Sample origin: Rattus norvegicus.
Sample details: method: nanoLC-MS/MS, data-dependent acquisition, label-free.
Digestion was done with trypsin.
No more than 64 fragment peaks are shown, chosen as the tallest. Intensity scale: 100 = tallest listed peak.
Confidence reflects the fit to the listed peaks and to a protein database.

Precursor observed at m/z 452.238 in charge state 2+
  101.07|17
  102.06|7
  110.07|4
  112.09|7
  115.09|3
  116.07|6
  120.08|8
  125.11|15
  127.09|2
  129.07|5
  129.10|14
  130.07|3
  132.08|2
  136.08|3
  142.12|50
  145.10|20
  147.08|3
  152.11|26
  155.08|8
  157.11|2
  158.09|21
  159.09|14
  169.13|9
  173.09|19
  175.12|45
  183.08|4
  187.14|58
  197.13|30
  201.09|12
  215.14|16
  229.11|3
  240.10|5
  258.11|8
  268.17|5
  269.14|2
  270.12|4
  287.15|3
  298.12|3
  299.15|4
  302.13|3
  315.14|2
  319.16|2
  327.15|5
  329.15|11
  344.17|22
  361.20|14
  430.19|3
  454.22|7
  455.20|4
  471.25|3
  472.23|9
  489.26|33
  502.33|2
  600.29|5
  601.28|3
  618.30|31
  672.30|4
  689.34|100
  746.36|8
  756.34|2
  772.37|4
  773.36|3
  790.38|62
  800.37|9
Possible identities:
#1 LTAEQWR | 99%
Modified residues: none
Chemical formula: C40H62N12O12
Backbone bonds with an ion: 6 of 6
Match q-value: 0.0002
Precursor neutral mass: 902.461 Da
Residues whose order the peaks leave open: none
Peak identities: 689.34 = y5, 790.38 = y6, 187.14 = a2, 175.12 = y1, 489.26 = y3, 618.30 = y4, 197.13 = b2-H2O, 344.17 = y2-NH3, 158.09 = y1-NH3, 145.10 = int TA-CO, 173.09 = int TA, 101.07 = immonium Q, 215.14 = b2, 361.20 = y2, 159.09 = immonium W, 201.09 = int AE, 329.15 = int AEQ, 472.23 = y3-NH3, 155.08 = int TA-H2O, 258.11 = int EQ, 112.09 = immonium R-NH3, 102.06 = immonium E, 268.17 = b3-H2O, 600.29 = y4-H2O, 240.10 = int EQ-H2O, 672.30 = y5-NH3, 772.37 = y6-H2O, 183.08 = int AE-H2O, 471.25 = y3-H2O, 302.13 = int TAE, 287.15 = int QW-CO, 430.19 = int TAEQ, 773.36 = y6-NH3, 157.11 = y1-H2O, 315.14 = int QW